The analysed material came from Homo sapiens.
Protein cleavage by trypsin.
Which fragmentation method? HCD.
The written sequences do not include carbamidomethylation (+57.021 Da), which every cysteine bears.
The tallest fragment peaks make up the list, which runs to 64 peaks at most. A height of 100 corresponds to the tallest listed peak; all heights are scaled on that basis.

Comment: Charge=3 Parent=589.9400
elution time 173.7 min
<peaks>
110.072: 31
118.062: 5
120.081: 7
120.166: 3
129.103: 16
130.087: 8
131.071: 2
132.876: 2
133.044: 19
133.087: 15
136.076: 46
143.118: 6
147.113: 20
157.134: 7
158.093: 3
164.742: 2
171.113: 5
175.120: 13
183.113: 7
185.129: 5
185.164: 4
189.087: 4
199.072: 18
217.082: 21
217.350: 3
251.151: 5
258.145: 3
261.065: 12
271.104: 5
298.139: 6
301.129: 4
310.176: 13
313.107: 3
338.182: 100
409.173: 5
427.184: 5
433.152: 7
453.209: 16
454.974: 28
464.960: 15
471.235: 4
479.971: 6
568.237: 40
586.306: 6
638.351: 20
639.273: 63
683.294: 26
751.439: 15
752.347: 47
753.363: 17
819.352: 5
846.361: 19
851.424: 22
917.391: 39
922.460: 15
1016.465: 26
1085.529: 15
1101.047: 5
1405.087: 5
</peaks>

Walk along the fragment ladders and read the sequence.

The precursor sits at m/z 589.9400 with charge 3+, so the neutral mass is 1766.798 Da.

y fragments, read from the C-terminus, starting with one water and one proton (19.018):
y1 175.120: +156.102 = R
y2 338.182: +163.062 = Y
y3 453.209: +115.027 = D
y4 568.237: +115.028 = D
y5 639.273: +71.036 = A
y6 752.347: +113.074 = L/I
y7 851.424: +99.077 = V
y8 922.460: +71.036 = A
y9 1085.529: +163.069 = Y
End of the y ladder to MH+: 682.28 = an unresolved gap

b ions read from the N-terminal end; the starting point is a proton (1.007):
b? 261.065: +260.058 = an unresolved gap
b? 433.152: +172.087 = a mass that would fit A + T
b? 683.294: +250.142 = a mass that would fit H + L/I
b? 846.361: +163.067 = Y
b? 917.391: +71.030 = A
b? 1016.465: +99.074 = V

Putting the steps together: <260.058><172.087><250.142>YAVLADDYR. This is not a full sequence. Mass does not tell L from I, so L stands for either.

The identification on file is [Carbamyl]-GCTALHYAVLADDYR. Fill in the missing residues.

Gap 260.058 -> [Carbamyl]-GC[Carbamidomethyl] (260.058)
Gap 172.087 -> TA (172.085)
Gap 250.142 -> LH (250.143)
Its calculated mass is 1766.805 Da, and the precursor gives 1766.798.

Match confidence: 0.90
Peak assignments: 110.072 -> H immonium | 133.044 -> C(cam) immonium | 136.076 -> Y immonium | 143.118 -> int(AV-CO) | 157.134 -> int(AL-CO) | 158.093 -> y1-NH3 | 171.113 -> int(AV) | 175.120 -> y1 | 185.129 -> int(AL) | 251.151 -> int(LH) | 261.065 -> b2 | 301.129 -> int(HY) | 338.182 -> y2 | 433.152 -> b4 | 453.209 -> y3 | 471.235 -> int(HYAV) | 568.237 -> y4 | 639.273 -> y5 | 683.294 -> b6 | 752.347 -> y6 | 846.361 -> b7 | 851.424 -> y7 | 917.391 -> b8 | 922.460 -> y8 | 1016.465 -> b9 | 1085.529 -> y9